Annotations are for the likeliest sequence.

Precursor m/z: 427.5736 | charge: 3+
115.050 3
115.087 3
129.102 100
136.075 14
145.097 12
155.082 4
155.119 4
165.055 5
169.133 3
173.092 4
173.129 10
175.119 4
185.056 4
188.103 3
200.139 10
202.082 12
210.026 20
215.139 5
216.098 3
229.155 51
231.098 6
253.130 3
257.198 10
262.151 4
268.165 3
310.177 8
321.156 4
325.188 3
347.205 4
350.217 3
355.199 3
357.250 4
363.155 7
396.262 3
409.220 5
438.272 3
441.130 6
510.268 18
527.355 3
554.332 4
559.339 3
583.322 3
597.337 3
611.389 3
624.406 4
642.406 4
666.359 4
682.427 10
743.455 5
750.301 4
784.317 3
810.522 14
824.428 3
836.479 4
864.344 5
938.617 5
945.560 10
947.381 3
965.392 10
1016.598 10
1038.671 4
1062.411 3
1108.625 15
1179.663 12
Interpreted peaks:
mz,ion
510.27,y4
1108.63,y10
136.08,imm Y
1179.66,y11
145.10,a2
409.22,y3
321.16,y2-NH3
155.08,b2-H2O
173.09,b2
666.36,y6
824.43,y8
Best match: TAKRGTGVTARY [very high]
Chemical formula: C54H93N19O17
Matched intensity: 18%
Cleavages seen: 6 of 11
Protein match: ATPase family AAA domain-containing protein 3 (atad-3, Q20748)
Residues: 260-271
Protein's organism: Caenorhabditis elegans
Residues the ladder does not order: K3-R4, G5-T6, G7-V8, A10-Y12

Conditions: The sample was prepared from Caenorhabditis elegans. Proteins were digested with chymotrypsin.